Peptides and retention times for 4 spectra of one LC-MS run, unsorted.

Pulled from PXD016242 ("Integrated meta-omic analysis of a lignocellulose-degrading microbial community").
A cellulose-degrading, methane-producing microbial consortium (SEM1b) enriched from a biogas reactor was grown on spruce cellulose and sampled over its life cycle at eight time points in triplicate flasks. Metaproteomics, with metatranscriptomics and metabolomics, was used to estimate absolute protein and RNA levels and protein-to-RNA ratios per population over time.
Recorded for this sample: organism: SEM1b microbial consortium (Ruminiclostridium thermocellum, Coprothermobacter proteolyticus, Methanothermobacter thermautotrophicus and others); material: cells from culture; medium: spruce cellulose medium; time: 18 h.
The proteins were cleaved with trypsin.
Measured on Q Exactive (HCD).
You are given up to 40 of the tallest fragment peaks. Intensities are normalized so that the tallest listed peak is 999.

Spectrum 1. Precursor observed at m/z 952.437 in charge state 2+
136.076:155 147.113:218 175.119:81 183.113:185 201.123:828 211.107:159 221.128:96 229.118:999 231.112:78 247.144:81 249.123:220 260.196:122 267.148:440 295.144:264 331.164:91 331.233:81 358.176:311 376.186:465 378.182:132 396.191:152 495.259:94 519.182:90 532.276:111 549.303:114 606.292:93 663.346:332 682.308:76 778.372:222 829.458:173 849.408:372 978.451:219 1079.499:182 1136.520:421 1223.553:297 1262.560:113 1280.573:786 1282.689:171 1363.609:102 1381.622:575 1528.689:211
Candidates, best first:
1) EVFFTGSGTEADNW(+31.99)AIK, 0.90
Assigned peaks: 229.118 is b2; 201.123 is a2; 1280.573 is y12; 1381.622 is y13; 376.186 is b3; 267.148 is int FF-CO; 1136.520 is y10; 849.408 is y7; 663.346 is y5; 358.176 is b3-H2O; 1223.553 is y11; 295.144 is int FF; 778.372 is y6; 249.123 is int FT; 978.451 is y8; 147.113 is y1; 1528.689 is y14; 1079.499 is y9; 211.107 is b2-H2O; 396.191 is int FFT; 378.182 is int FFT-H2O; 260.196 is y2; 549.303 is y4; 1262.560 is y12-H2O; 532.276 is y4-NH3; 1363.609 is y13-H2O; 221.128 is int FT-CO; 495.259 is int VFFT; 606.292 is b5-H2O; 519.182 is int ADNW(+31.99); 331.233 is y3; 247.144 is int VF; 231.112 is int FT-H2O; 682.308 is y13-H2O^2+
Retention time: 30.4 min

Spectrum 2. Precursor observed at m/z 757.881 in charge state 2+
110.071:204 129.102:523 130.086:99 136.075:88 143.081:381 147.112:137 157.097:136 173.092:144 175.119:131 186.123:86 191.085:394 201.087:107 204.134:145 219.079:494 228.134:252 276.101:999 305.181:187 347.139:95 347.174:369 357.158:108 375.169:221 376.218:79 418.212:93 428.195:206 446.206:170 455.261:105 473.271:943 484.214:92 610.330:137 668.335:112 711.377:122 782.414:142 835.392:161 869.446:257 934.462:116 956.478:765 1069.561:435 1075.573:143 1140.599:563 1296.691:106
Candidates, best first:
1) SMGVALSSATHPATGK, 0.99
Assigned peaks: 276.101 is b3; 473.271 is y5; 956.478 is y10; 1140.599 is y12; 129.102 is y1-H2O; 219.079 is b2; 1069.561 is y11; 191.085 is a2; 347.174 is a4; 869.446 is y9; 228.134 is int GVA; 375.169 is b4; 428.195 is b5-H2O; 110.071 is imm. H; 305.181 is y3; 446.206 is b5; 204.134 is y2; 173.092 is int AT; 782.414 is y8; 610.330 is y6; 147.112 is y1; 157.097 is int GV; 711.377 is y7; 357.158 is b4-H2O; 1296.691 is y14; 455.261 is y5-H2O; 130.086 is y1-NH3; 418.212 is a5; 186.123 is y2-H2O; 376.218 is y4
Retention time: 12.8 min

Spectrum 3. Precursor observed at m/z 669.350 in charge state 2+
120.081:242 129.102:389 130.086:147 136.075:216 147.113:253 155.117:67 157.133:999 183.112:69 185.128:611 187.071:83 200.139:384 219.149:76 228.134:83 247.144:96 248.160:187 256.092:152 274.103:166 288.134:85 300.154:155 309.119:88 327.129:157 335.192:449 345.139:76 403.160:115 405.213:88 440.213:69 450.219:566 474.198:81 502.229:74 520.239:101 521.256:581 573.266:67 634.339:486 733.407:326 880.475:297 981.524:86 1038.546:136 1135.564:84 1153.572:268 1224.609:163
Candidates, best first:
1) IADGTFVIAN(+0.98)STK, 0.99
Assigned peaks: 157.133 is a2; 185.128 is b2; 521.256 is y5; 450.219 is y4; 634.339 is y6; 335.192 is y3; 129.102 is y1-H2O; 733.407 is y7; 880.475 is y8; 1153.572 is y11; 147.113 is y1; 120.081 is imm. F; 248.160 is y2; 274.103 is int DGT; 1224.609 is y12; 300.154 is b3; 256.092 is int DGT-H2O; 130.086 is y1-NH3; 1038.546 is y10; 247.144 is int FV; 405.213 is int GTFV; 981.524 is y9; 1135.564 is y11-H2O; 187.071 is int AD; 345.139 is int ADGT; 219.149 is int FV-CO; 440.213 is b5-H2O
Retention time: 20.2 min

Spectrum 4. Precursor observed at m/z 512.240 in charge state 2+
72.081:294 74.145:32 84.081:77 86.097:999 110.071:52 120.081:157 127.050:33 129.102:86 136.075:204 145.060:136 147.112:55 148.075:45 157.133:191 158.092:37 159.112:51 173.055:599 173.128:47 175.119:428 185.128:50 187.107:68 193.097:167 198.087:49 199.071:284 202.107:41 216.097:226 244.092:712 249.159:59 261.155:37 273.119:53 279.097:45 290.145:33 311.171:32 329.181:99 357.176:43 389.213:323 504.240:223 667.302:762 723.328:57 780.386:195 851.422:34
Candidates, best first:
1) N(+0.98)GAIYDVDR, 0.98
Assigned peaks: 86.097 is imm. L/I; 667.302 is y5; 244.092 is b3; 173.055 is b2; 175.119 is y1; 389.213 is y3; 72.081 is imm. V; 216.097 is a3; 504.240 is y4; 136.075 is imm. Y; 780.386 is y6; 157.133 is int AI-CO; 145.060 is a2; 329.181 is a4; 273.119 is y2-NH3; 185.128 is int AI; 279.097 is int YD; 357.176 is b4; 158.092 is y1-NH3; 851.422 is y7; 290.145 is y2
Retention time: 16.7 min